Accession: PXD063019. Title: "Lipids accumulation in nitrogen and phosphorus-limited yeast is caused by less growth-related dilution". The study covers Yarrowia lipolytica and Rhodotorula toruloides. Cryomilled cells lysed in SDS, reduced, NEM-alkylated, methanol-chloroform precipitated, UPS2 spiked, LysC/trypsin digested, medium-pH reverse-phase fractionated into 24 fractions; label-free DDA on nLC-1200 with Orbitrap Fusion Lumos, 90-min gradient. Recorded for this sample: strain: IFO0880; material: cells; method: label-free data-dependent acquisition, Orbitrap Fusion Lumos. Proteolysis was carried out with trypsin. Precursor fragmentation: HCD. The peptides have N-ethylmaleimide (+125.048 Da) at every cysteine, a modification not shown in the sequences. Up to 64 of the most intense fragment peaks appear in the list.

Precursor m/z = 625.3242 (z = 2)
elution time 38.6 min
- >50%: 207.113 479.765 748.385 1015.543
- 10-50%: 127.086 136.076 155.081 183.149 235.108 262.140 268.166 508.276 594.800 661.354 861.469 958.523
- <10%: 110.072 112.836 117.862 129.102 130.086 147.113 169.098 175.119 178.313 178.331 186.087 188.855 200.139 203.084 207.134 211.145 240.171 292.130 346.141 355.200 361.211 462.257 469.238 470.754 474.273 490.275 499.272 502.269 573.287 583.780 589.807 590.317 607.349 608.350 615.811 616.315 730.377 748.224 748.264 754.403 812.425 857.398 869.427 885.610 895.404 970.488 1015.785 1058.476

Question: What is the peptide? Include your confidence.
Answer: AYGPISAQTVDK - confident, 99%

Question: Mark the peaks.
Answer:
y1 +K 147.113
y2 +D 262.140
y3 +V 361.211
y4 +T 462.257
y5 +Q 590.317
y6 +A 661.354
y7 +S 748.385
y8 +I 861.469
y9 +P 958.523
y9^2 479.765
y10 +G 1015.543
y10^2 508.276
y11^2 +Y 589.807
b2 +AY 235.108
b3 +G 292.130
b5 +PI 502.269
y1-18 129.102
y1-17 130.086
y5-17 573.287
y7-18 730.377
y10-18^2 499.272
a2 207.113
a5 474.273
precursor-18^2 616.315
internal GP-28 127.086
internal GP 155.081
internal PI-28 183.149
internal PI 211.145
internal GPI 268.166
internal GPIS 355.200
immonium Y 136.076

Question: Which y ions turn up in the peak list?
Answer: y1, y2, y3, y4, y5, y6, y7, y8, y9, y10 and y11.

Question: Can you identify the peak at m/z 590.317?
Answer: m/z 590.317 represents y5, namely the last 5 residues (QTVDK), charge 1+.

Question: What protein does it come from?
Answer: assimilatory sulfite reductase (NADPH) (AAT19DRAFT_10374, A0A2T0A0H7, Rhodotorula toruloides), residues 490 to 501; number of other genes with the same peptide: 2.